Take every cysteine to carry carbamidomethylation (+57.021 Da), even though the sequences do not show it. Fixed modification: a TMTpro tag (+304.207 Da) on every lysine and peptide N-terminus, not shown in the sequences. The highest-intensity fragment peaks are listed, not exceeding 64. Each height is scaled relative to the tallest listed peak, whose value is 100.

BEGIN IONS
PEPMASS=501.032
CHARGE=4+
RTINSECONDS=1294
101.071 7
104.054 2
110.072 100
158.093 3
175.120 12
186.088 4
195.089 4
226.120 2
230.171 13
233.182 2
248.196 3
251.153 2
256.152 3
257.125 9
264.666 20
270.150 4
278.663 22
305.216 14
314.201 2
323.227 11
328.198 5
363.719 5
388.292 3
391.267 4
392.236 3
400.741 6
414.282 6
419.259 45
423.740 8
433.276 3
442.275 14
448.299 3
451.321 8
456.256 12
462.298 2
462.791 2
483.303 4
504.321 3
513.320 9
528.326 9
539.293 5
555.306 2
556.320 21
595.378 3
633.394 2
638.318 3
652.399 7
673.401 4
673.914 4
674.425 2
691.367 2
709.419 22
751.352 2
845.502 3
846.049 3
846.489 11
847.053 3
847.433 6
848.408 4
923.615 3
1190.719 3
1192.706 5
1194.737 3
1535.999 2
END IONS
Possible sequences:
1) NHVAGQMLHGGGSK - 99%
PTMs: only the fixed ones | Molecular formula: C73[13C]14H143N23[15N]4O24S | Share of listed intensity explained: 64% | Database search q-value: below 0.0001 | Precursor neutral mass: 2000.099 Da | Order not fixed by the main ion series: G5-Q6, M7-L8, G12-S13
Ions assigned:
- imm Q, 101.07
- imm M, 104.05
- imm H, 110.07
- int(GQ-CO), 158.09
- int(GQ), 186.09
- int(HG), 195.09
- int(LH), 251.15
- int(AGQ), 257.13
- b2-NH3 2+, 270.15
- b2 2+, 278.66
- cleaved tag, 305.22
- b3 2+, 328.20
- b4 2+, 363.72
- a1, 391.27
- b1, 419.26
- y6 2+, 423.74
- y1, 451.32
- b6 2+, 456.26
- a2, 528.33
- b2-NH3, 539.29
- b2, 556.32
- y3, 595.38
- y4, 652.40
- y5, 709.42
- y6, 846.49

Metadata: Organism of origin: Mus musculus. Sample conditions: material: medial prefrontal cortex. Enzyme used for proteolysis: trypsin. Recorded on Orbitrap Fusion Lumos.